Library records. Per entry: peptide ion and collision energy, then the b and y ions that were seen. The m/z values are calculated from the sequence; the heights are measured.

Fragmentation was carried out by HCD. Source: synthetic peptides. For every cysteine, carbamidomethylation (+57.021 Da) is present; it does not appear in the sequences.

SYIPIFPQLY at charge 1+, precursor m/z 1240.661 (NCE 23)
Peak: 182.081 / 2 "y1"
Peak: 251.103 / 7 "b2"
Peak: 295.165 / 2 "y2"
Peak: 364.187 / 22 "b3"
Peak: 423.224 / 7 "y3"
Peak: 461.239 / 25 "b4"
Peak: 520.277 / 999 "y4"
Peak: 574.324 / 52 "b5"
Peak: 667.345 / 367 "y5"
Peak: 721.392 / 385 "b6"
Peak: 780.429 / 3 "y6"
Peak: 818.445 / 29 "b7"
Peak: 877.482 / 767 "y7"
Peak: 946.503 / 62 "b8"
Peak: 990.566 / 70 "y8"
Peak: 1059.587 / 180 "b9"

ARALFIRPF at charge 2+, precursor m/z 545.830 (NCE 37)
Peak: 166.086 / 386 "y1"
Peak: 228.146 / 166 "b2"
Peak: 263.139 / 999 "y2"
Peak: 340.200 / 184 "y5 2+"
Peak: 412.267 / 155 "b4"
Peak: 414.764 / 680 "b7 2+"
Peak: 419.240 / 104 "y3"
Peak: 463.290 / 71 "b8 2+"
Peak: 510.311 / 105 "y8 2+"
Peak: 532.324 / 299 "y4"
Peak: 559.335 / 632 "b5"
Peak: 672.419 / 360 "b6"
Peak: 679.393 / 654 "y5"
Peak: 792.477 / 471 "y6"
Peak: 863.514 / 990 "y7"

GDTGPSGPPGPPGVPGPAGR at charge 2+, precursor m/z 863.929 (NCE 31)
Peak: 175.119 / 31 "y1"
Peak: 232.140 / 36 "y2"
Peak: 331.125 / 20 "b4"
Peak: 400.230 / 32 "y4"
Peak: 428.178 / 7 "b5"
Peak: 452.754 / 87 "y10 2+"
Peak: 457.252 / 45 "y5"
Peak: 481.264 / 12 "y11 2+"
Peak: 515.210 / 19 "b6"
Peak: 529.791 / 69 "y12 2+"
Peak: 554.305 / 999 "y6"
Peak: 572.231 / 53 "b7"
Peak: 578.317 / 943 "y13 2+"
Peak: 606.828 / 103 "y14 2+"
Peak: 653.373 / 22 "y7"
Peak: 669.284 / 25 "b8"
Peak: 698.870 / 140 "y16 2+"
Peak: 710.394 / 39 "y8"
Peak: 727.381 / 75 "y17 2+"
Peak: 766.337 / 10 "b9"
Peak: 777.905 / 14 "y18 2+"
Peak: 807.447 / 113 "y9"
Peak: 823.358 / 40 "b10"
Peak: 904.500 / 324 "y10"
Peak: 920.411 / 12 "b11"
Peak: 961.521 / 146 "y11"
Peak: 1058.574 / 450 "y12"
Peak: 1074.485 / 14 "b13"
Peak: 1155.627 / 438 "y13"
Peak: 1173.553 / 98 "b14"
Peak: 1212.648 / 176 "y14"
Peak: 1299.680 / 74 "y15"
Peak: 1396.733 / 35 "y16"
Peak: 1453.755 / 15 "y17"
Peak: 1495.718 / 8 "b18"

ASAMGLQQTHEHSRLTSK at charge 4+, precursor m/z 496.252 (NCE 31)
Peak: 147.113 / 48 "y1"
Peak: 159.076 / 271 "b2"
Peak: 230.114 / 69 "b3"
Peak: 234.145 / 15 "y2"
Peak: 335.193 / 14 "y3"
Peak: 414.738 / 37 "y7 2+"
Peak: 484.583 / 41 "y12 3+"
Peak: 522.278 / 124 "y13 3+"
Peak: 541.285 / 270 "y14 3+"
Peak: 547.789 / 102 "y9 2+"
Peak: 584.965 / 272 "y15 3+"
Peak: 598.313 / 182 "y10 2+"
Peak: 608.644 / 54 "y16 3+"
Peak: 662.342 / 228 "y11 2+"
Peak: 691.410 / 52 "y6"
Peak: 726.371 / 326 "y12 2+"
Peak: 782.913 / 121 "y13 2+"
Peak: 811.424 / 999 "y14 2+"
Peak: 828.469 / 84 "y7"
Peak: 876.944 / 155 "y15 2+"
Peak: 957.511 / 44 "y8"
Peak: 1094.570 / 36 "y9"

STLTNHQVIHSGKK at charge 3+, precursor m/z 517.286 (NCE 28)
Peak: 147.113 / 37 "y1"
Peak: 189.087 / 51 "b2"
Peak: 278.664 / 10 "y5 2+"
Peak: 302.171 / 6 "b3"
Peak: 332.229 / 4 "y3"
Peak: 403.219 / 6 "b4"
Peak: 419.261 / 16 "y4"
Peak: 448.769 / 4 "y8 2+"
Peak: 517.262 / 999 "b5"
Peak: 556.320 / 30 "y5"
Peak: 566.299 / 15 "b10 2+"
Peak: 574.320 / 31 "y10 2+"
Peak: 624.844 / 127 "y11 2+"
Peak: 638.326 / 5 "b12 2+"
Peak: 654.321 / 44 "b6"
Peak: 669.404 / 11 "y6"
Peak: 681.386 / 191 "y12 2+"
Peak: 702.373 / 15 "b13 2+"
Peak: 731.910 / 16 "y13 2+"
Peak: 768.473 / 9 "y7"
Peak: 782.379 / 8 "b7"
Peak: 881.448 / 8 "b8"
Peak: 896.531 / 9 "y8"

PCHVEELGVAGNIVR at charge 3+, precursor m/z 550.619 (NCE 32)
Peak: 175.119 / 142 "y1"
Peak: 258.091 / 15 "b2"
Peak: 274.187 / 81 "y2"
Peak: 312.134 / 102 "b5 2+"
Peak: 315.190 / 18 "y6 2+"
Peak: 364.724 / 14 "y7 2+"
Peak: 376.655 / 266 "b6 2+"
Peak: 387.271 / 29 "y3"
Peak: 395.150 / 107 "b3"
Peak: 433.197 / 90 "b7 2+"
Peak: 461.708 / 222 "b8 2+"
Peak: 494.218 / 94 "b4"
Peak: 501.314 / 105 "y4"
Peak: 558.336 / 715 "y5"
Peak: 623.261 / 112 "b5"
Peak: 629.373 / 999 "y6"
Peak: 728.441 / 134 "y7"
Peak: 752.303 / 245 "b6"
Peak: 785.463 / 377 "y8"
Peak: 865.387 / 62 "b7"
Peak: 898.547 / 32 "y9"
Peak: 922.409 / 380 "b8"
Peak: 1021.477 / 35 "b9"

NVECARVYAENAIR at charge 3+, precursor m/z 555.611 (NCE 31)
Peak: 175.119 / 49 "y1"
Peak: 214.119 / 74 "b2"
Peak: 288.203 / 4 "y2"
Peak: 343.161 / 12 "b3"
Peak: 359.240 / 6 "y3"
Peak: 365.669 / 5 "b6 2+"
Peak: 468.251 / 5 "y8 2+"
Peak: 473.283 / 44 "y4"
Peak: 546.301 / 20 "y9 2+"
Peak: 581.820 / 58 "y10 2+"
Peak: 661.835 / 273 "y11 2+"
Peak: 673.363 / 42 "y6"
Peak: 726.357 / 999 "y12 2+"
Peak: 775.891 / 70 "y13 2+"
Peak: 829.398 / 5 "b7"
Peak: 836.426 / 34 "y7"
Peak: 935.495 / 19 "y8"

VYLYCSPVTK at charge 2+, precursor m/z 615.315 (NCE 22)
Peak: 147.113 / 41 "y1"
Peak: 248.160 / 49 "y2"
Peak: 263.139 / 999 "b2"
Peak: 346.176 / 5 "y6 2+"
Peak: 347.229 / 5 "y3"
Peak: 376.223 / 381 "b3"
Peak: 427.707 / 35 "y7 2+"
Peak: 444.282 / 74 "y4"
Peak: 484.250 / 412 "y8 2+"
Peak: 531.314 / 141 "y5"
Peak: 539.286 / 65 "b4"
Peak: 565.781 / 179 "y9 2+"
Peak: 691.344 / 358 "y6"
Peak: 699.317 / 30 "b5"
Peak: 786.349 / 13 "b6"
Peak: 854.408 / 569 "y7"
Peak: 883.402 / 2 "b7"
Peak: 967.492 / 647 "y8"
Peak: 982.470 / 13 "b8"
Peak: 1083.518 / 12 "b9"
Peak: 1130.555 / 52 "y9"

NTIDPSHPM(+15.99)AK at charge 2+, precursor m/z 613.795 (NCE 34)
Peak: 147.113 / 27 "y1"
Peak: 216.098 / 563 "b2"
Peak: 218.150 / 27 "y2"
Peak: 300.152 / 19 "y5 2+"
Peak: 329.182 / 71 "b3"
Peak: 343.668 / 12 "y6 2+"
Peak: 365.185 / 20 "y3"
Peak: 392.195 / 277 "y7 2+"
Peak: 444.209 / 69 "b4"
Peak: 449.708 / 95 "y8 2+"
Peak: 462.238 / 589 "y4"
Peak: 506.250 / 40 "y9 2+"
Peak: 556.774 / 28 "y10 2+"
Peak: 599.297 / 85 "y5"
Peak: 686.329 / 80 "y6"
Peak: 783.382 / 999 "y7"
Peak: 898.409 / 517 "y8"
Peak: 1011.493 / 236 "y9"
Peak: 1112.541 / 12 "y10"

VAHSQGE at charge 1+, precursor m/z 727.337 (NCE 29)
Peak: 308.172 / 892 "b3"
Peak: 395.204 / 521 "b4"
Peak: 420.173 / 70 "y4"
Peak: 523.262 / 665 "b5"
Peak: 557.231 / 999 "y5"
Peak: 580.284 / 262 "b6"
Peak: 628.269 / 121 "y6"

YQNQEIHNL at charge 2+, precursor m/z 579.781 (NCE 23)
Peak: 132.102 / 26 "y1"
Peak: 246.145 / 76 "y2"
Peak: 292.129 / 626 "b2"
Peak: 383.204 / 191 "y3"
Peak: 406.172 / 70 "b3"
Peak: 457.212 / 29 "b7 2+"
Peak: 496.288 / 105 "y4"
Peak: 498.249 / 154 "y8 2+"
Peak: 534.231 / 53 "b4"
Peak: 625.330 / 143 "y5"
Peak: 663.273 / 57 "b5"
Peak: 753.389 / 94 "y6"
Peak: 776.357 / 47 "b6"
Peak: 867.432 / 999 "y7"
Peak: 913.416 / 71 "b7"
Peak: 995.490 / 41 "y8"

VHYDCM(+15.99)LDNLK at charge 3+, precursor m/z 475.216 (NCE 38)
Peak: 147.113 / 487 "y1"
Peak: 237.135 / 999 "b2"
Peak: 258.116 / 24 "b4 2+"
Peak: 260.197 / 241 "y2"
Peak: 338.131 / 20 "b5 2+"
Peak: 374.240 / 640 "y3"
Peak: 375.197 / 10 "y6 2+"
Peak: 400.198 / 278 "b3"
Peak: 489.267 / 530 "y4"
Peak: 515.225 / 341 "b4"
Peak: 602.351 / 392 "y5"
Peak: 675.255 / 230 "b5"
Peak: 749.386 / 676 "y6"
Peak: 822.291 / 34 "b6"